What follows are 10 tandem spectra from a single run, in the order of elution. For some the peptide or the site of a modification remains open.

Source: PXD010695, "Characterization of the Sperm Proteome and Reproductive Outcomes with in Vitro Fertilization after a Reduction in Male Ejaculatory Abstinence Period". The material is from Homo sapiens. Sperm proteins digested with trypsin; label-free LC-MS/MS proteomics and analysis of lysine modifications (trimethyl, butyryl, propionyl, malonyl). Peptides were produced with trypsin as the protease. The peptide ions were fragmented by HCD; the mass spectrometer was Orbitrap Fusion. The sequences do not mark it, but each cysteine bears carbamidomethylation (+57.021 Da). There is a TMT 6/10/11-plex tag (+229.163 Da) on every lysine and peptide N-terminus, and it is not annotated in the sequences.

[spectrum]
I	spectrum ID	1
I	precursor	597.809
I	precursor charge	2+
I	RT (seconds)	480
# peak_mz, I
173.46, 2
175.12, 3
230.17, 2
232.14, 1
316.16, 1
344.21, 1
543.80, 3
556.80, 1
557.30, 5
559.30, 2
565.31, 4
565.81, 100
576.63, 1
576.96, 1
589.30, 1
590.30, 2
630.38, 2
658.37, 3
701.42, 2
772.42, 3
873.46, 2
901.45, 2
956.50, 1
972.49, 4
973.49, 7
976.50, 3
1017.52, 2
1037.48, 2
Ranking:
* NNTVNTM(ox)R - 0.90
Elemental formula: C44[13C]4H84N15[15N]O17S
Cleavages seen: 6 of 7
Observed mass: 1193.603 Da
Peak labels:
ion	m/z
y1	175.12
tag ion	230.17
b1	344.21
b3	559.30
parent-CH4SO++	565.81
parent-NH3++	589.30
a4	630.38
b4	658.37
b5	772.42
b6	873.46
b7-CH4SO	956.50

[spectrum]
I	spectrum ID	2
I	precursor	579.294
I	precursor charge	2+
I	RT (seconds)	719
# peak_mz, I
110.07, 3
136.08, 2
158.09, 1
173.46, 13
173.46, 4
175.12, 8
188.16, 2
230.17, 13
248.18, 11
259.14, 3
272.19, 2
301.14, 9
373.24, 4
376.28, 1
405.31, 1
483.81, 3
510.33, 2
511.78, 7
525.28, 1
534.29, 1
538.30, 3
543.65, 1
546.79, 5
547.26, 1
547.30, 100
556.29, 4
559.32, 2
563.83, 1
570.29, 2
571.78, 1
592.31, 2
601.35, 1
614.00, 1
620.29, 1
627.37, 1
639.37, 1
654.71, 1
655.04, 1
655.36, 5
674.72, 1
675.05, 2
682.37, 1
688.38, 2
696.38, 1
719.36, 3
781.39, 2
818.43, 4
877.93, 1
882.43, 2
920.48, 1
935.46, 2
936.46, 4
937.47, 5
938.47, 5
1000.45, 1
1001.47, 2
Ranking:
* M(ox)NEVYTR - 0.90
Elemental formula: C46[13C]4H81N12[15N]O16S
Cleavages seen: 5 of 6
Observed mass: 1156.573 Da
Peak labels:
ion	m/z
Imm-Y	136.08
y1-NH3	158.09
y1	175.12
tag ion	230.17
y2-NH3	259.14
y4	538.30
parent-CH4SO++	547.30
b3-CH4SO	556.29
parent-H2O++	570.29
b3	620.29
b4-CH4SO	655.36
b4	719.36
y6	781.39
b5-CH4SO	818.43
b5	882.43

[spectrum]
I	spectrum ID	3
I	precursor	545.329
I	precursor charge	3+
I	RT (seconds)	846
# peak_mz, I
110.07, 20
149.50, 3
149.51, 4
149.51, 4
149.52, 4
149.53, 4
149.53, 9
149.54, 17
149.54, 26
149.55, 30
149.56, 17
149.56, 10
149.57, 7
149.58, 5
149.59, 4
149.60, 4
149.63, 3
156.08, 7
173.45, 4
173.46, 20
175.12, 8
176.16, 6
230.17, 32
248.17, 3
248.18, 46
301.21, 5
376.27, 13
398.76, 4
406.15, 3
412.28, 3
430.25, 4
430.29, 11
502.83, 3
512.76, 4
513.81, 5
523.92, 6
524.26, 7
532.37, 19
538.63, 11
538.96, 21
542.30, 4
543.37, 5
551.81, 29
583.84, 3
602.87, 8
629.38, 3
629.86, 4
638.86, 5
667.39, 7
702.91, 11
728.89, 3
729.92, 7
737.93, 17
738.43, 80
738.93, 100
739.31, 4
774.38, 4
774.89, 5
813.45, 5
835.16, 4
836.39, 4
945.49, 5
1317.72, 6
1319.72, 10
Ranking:
* AEAEKDGVK - 0.90
Elemental formula: C63[13C]12H127N14[15N]3O22
Cleavages seen: 5 of 8
Observed mass: 1632.965 Da
Peak labels:
ion	m/z
tag ion	230.17
b1	301.21
y1	376.27
b2	430.25
y5++	502.83
y3	532.37
b6++	551.81
y7++	602.87
y4-H2O	629.38
b8++	629.86
y8++	667.39

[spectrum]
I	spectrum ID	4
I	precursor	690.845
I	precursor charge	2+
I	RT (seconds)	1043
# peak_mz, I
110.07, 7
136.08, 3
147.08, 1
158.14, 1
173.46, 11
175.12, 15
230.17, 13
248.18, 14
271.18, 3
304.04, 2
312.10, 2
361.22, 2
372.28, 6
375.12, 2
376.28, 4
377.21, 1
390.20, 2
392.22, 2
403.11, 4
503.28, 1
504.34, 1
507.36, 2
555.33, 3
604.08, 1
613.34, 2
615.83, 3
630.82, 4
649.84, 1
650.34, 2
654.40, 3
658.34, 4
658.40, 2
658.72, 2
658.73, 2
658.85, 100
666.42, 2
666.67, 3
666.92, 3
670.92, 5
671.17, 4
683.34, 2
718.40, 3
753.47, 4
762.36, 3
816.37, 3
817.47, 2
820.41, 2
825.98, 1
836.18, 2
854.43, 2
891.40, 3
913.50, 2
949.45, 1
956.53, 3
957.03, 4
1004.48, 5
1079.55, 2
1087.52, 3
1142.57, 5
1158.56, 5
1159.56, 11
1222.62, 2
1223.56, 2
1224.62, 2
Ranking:
* M(ox)IEVVCNDR - 0.90
Elemental formula: C53[13C]4H98N15[15N]O19S2
Cleavages seen: 6 of 8
Observed mass: 1379.675 Da
Peak labels:
ion	m/z
y1	175.12
tag ion	230.17
b1	377.21
b3-CH4SO	555.33
b4-CH4SO	654.40
parent-CH4SO++	658.85
b4	718.40
b5-CH4SO	753.47
y6	762.36
b5	817.47
y7	891.40
b6-CH4SO	913.50
y8	1004.48
b8-CH4SO	1142.57

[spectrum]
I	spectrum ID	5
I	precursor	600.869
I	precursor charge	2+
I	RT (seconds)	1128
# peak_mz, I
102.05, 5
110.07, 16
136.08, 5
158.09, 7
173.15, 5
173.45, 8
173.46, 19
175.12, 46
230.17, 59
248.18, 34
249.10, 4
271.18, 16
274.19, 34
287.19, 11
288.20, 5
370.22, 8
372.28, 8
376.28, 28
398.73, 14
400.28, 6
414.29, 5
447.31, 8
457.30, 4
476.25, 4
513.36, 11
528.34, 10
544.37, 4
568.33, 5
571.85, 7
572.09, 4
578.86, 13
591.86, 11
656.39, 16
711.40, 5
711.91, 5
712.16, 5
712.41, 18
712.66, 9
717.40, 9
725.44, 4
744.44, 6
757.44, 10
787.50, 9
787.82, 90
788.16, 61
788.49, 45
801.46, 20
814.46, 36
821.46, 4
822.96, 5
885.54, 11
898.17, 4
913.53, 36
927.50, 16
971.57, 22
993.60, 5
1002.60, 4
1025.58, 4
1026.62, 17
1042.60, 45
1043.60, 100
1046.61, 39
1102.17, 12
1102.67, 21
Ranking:
* GLGAQTGVLR - 0.99
Elemental formula: C49[13C]4H94N15[15N]O15
Cleavages seen: 9 of 9
Observed mass: 1199.723 Da
Peak labels:
ion	m/z
y1-NH3	158.09
y1	175.12
tag ion	230.17
y2-NH3	271.18
b1	287.19
y2	288.20
a2	372.28
b2	400.28
b3	457.30
b4	528.34
parent-H2O++	591.86
b5	656.39
y7	744.44
b6	757.44
y8	801.46
b7	814.46
a8	885.54
b8	913.53
b9	1026.62

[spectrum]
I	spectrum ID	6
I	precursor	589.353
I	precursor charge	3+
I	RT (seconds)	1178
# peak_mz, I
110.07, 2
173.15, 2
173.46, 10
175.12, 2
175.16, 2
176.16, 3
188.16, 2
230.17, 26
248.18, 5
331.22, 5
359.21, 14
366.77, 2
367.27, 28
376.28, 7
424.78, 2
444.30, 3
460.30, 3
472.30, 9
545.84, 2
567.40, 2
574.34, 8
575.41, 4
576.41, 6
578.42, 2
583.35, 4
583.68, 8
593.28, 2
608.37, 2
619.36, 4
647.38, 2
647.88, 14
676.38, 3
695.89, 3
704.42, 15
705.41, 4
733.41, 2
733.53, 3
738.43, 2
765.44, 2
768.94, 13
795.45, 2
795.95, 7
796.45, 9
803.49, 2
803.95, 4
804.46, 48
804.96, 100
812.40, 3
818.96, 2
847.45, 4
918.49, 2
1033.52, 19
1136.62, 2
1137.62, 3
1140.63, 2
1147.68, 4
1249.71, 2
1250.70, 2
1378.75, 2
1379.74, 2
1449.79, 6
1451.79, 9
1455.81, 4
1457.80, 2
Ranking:
* EIFGGNADKK - 0.99
Elemental formula: C71[13C]12H135N16[15N]3O22
Cleavages seen: 9 of 9
Observed mass: 1765.037 Da
Peak labels:
ion	m/z
tag ion	230.17
a1	331.22
b1	359.21
y2++	367.27
y1	376.28
y3++	424.78
a2	444.30
y4++	460.30
b2	472.30
y6++	545.84
y7++	574.34
parent-H2O+++	583.35
parent-NH3+++	583.68
b3	619.36
y8++	647.88
b4	676.38
b9++	695.89
y9++	704.42
a5	705.41
b5	733.41
y2	733.53
b6	847.45
b7	918.49
b8	1033.52
y7	1147.68

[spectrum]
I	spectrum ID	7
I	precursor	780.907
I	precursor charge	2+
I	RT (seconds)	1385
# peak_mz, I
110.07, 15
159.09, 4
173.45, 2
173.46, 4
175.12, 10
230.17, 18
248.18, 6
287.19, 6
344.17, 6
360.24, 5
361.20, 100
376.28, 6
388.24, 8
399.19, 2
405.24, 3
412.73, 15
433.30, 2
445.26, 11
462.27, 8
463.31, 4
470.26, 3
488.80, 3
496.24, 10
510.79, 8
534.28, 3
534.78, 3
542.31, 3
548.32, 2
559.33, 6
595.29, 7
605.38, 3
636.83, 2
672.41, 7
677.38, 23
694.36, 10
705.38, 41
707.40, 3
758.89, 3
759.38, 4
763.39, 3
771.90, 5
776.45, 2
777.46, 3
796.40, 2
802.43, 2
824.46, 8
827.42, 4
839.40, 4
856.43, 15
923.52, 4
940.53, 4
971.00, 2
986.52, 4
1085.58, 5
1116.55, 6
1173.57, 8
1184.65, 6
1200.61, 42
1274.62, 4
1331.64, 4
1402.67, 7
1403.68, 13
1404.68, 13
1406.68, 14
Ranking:
* GTGPYPPSVDWR - 0.99
Elemental formula: C69[13C]4H106N17[15N]O20
Cleavages seen: 10 of 11
Observed mass: 1559.799 Da
Peak labels:
ion	m/z
Imm-W	159.09
y1	175.12
tag ion	230.17
b1	287.19
y2-NH3	344.17
a2	360.24
y2	361.20
b2	388.24
PSVD internal	399.19
b3	445.26
PPSVD internal	496.24
b4	542.31
a5	677.38
b5	705.38
y6	759.38
parent-H2O++	771.90
b6	802.43
y7-NH3	839.40
y7	856.43
b8	986.52
b9	1085.58
y9	1116.55
y10	1173.57
b10	1200.61
y11	1274.62

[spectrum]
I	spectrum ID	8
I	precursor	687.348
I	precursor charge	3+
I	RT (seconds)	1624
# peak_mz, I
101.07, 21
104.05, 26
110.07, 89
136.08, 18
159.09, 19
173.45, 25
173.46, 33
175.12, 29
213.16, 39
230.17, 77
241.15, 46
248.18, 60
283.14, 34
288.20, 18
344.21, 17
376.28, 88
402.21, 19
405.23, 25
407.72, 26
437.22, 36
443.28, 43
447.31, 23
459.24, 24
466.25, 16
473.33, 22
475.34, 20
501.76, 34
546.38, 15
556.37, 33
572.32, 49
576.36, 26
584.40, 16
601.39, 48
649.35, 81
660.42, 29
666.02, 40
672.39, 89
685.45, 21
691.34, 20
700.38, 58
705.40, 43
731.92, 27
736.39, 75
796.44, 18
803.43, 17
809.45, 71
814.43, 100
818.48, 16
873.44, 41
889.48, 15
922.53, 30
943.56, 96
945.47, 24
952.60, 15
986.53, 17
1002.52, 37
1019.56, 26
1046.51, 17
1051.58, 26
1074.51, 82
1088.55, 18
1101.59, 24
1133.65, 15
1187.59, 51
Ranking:
* DGGLQNMELHGMIM(ox)LR - 0.65
* DGGLQNMELHGM(ox)IMLR - 0.35
Observed mass: 2059.022 Da
Peak labels for the first candidate:
ion	m/z
Imm-Q	101.07
Imm-M	104.05
Imm-H	110.07
y1	175.12
tag ion	230.17
y2	288.20
b2	402.21
y7-CH4SO++	405.23
y7++	437.22
b3	459.24
b4	572.32
parent-CH4SO+++	666.02
a5	672.39
b11++	691.34
b5	700.38
y6	736.39
y7-CH4SO	809.45
b6	814.43
y7	873.44
y8-CH4SO	922.53
b7	945.47
y8	986.53
a8	1046.51
y9-CH4SO	1051.58
b8	1074.51
b9	1187.59

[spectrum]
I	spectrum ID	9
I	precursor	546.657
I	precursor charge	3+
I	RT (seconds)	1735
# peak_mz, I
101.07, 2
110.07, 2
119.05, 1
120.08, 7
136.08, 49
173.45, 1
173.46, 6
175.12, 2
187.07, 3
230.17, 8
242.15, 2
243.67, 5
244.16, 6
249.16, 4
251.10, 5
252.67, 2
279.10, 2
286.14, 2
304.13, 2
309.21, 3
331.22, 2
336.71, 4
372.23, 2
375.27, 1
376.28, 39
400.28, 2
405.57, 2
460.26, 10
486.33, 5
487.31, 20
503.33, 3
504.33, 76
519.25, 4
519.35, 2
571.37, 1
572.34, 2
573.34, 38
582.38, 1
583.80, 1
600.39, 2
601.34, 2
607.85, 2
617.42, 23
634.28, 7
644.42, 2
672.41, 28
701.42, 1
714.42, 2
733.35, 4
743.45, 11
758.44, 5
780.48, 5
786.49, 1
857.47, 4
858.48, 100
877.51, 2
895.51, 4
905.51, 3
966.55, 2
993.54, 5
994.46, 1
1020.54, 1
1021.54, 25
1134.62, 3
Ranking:
* TELVADYLQK - 0.99
Elemental formula: C69[13C]8H126N14[15N]2O22
Cleavages seen: 9 of 9
Observed mass: 1636.949 Da
Peak labels:
ion	m/z
Imm-Q	101.07
Imm-Y	136.08
AD internal	187.07
tag ion	230.17
LQ internal	242.15
y2-NH3++	244.16
DY-CO internal	251.10
y2++	252.67
DY internal	279.10
VAD internal	286.14
y3++	309.21
b1	331.22
y1	376.28
b2	460.26
y2-H2O	486.33
y2-NH3	487.31
y2	504.33
b3	573.34
y3-NH3	600.39
y3	617.42
a4	644.42
b4	672.41
b5	743.45
y4	780.48
b6	858.48
y5	895.51
y6	966.55
a7	993.54
b7	1021.54
b8	1134.62

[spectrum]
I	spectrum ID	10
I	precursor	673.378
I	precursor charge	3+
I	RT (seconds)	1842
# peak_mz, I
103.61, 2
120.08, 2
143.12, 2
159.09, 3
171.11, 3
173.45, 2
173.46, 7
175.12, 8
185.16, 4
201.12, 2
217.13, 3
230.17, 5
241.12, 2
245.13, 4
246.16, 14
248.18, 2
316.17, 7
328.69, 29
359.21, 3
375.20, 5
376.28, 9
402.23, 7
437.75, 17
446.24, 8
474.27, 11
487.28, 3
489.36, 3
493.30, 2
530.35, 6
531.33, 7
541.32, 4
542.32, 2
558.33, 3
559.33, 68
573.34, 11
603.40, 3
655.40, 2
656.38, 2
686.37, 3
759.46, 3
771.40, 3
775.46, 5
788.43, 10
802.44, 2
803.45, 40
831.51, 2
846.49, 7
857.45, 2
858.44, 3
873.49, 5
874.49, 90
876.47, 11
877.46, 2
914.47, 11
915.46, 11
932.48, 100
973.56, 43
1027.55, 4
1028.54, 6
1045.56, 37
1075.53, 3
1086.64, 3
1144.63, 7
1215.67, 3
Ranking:
* ESIPFAVIGSNTVVEAR - 0.99
Elemental formula: C87[13C]4H149N22[15N]O28
Cleavages seen: 14 of 16
Observed mass: 2017.112 Da
Peak labels:
ion	m/z
Imm-F	120.08
AV-CO internal	143.12
AV internal	171.11
y1	175.12
SI internal	201.12
PF-CO internal	217.13
tag ion	230.17
PF internal	245.13
y2	246.16
PFA internal	316.17
y6-H2O++	328.69
b1	359.21
y3	375.20
b2	446.24
y4	474.27
a3	531.33
b3-H2O	541.32
b3	559.33
y5	573.34
b4	656.38
y7-NH3	771.40
a5	775.46
y7	788.43
b5	803.45
a6	846.49
y8-H2O	857.45
y8-NH3	858.44
b6	874.49
y9-H2O	914.47
y9-NH3	915.46
y9	932.48
b7	973.56
y10-H2O	1027.55
y10-NH3	1028.54
y10	1045.56
b8	1086.64
y11	1144.63
y12	1215.67